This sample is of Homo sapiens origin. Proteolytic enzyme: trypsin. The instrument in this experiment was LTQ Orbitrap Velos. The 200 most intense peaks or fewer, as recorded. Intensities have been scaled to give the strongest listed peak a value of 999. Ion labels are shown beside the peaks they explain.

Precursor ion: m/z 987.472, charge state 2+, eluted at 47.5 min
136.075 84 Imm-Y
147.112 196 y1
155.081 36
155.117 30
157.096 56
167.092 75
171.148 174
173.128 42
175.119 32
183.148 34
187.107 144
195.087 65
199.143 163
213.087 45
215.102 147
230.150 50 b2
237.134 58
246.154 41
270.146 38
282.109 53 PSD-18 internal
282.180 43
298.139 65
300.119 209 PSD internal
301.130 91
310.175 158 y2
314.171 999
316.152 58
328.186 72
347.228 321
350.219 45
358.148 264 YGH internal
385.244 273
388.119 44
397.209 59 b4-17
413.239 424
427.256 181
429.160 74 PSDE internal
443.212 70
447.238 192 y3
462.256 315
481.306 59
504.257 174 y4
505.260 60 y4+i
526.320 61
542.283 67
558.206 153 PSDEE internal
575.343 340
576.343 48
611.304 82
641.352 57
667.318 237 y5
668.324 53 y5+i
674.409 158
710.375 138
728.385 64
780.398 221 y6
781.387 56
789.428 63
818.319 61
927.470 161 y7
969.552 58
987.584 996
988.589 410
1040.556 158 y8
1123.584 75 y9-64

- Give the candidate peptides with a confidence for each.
  TKPSDEEM[Oxidation]LFIYGHYK [99%]

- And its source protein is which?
  Acyl-CoA-binding protein (DBI, P07108), residues 18 to 33.

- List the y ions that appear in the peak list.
  y1, y2, y3, y4, y5, y6, y7 and y8.